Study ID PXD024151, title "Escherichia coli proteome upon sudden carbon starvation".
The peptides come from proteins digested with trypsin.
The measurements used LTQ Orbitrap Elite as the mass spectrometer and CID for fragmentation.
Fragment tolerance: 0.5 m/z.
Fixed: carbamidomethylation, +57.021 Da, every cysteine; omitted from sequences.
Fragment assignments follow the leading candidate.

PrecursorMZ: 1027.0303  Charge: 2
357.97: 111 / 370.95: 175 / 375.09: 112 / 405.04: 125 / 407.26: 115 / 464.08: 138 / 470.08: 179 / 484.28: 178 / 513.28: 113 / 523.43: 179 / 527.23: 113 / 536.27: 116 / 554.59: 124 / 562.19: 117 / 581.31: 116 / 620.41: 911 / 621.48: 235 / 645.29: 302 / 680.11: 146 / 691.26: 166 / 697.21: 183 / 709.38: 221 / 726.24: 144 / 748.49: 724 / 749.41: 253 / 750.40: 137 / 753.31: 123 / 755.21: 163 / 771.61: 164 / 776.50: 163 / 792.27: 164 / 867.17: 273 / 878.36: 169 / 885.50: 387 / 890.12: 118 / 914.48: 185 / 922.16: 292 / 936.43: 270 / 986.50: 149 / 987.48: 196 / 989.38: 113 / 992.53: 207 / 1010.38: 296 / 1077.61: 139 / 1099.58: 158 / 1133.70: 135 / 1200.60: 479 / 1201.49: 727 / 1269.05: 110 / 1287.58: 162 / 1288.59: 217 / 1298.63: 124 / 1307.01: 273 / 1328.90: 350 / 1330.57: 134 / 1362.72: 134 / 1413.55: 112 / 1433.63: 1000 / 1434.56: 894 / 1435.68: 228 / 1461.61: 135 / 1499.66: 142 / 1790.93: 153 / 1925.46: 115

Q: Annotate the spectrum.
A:
- 523.43: y4+
- 620.41: y5+
- 691.26: y6+
- 748.49: y7+
- 885.50: y8+
- 986.50: y9+
- 1099.58: y10+
- 1200.60: y11+
- 1328.90: y12+
- 1790.93: y16+
- 562.19: b5+
- 1362.72: b12+
- 1433.63: b13+
- 936.43: b8-H2O+
- 1287.58: b11-H2O+
- 1288.59: b11-NH3+
- 621.48: y5+ isotope
- 749.41: y7+ isotope
- 1434.56: b13+ isotope

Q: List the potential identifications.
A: VYDALYQTITHGAPNYVK 0.99

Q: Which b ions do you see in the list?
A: b5, b12 and b13.

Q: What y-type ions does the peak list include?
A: y4, y5, y6, y7, y8, y9, y10, y11, y12 and y16.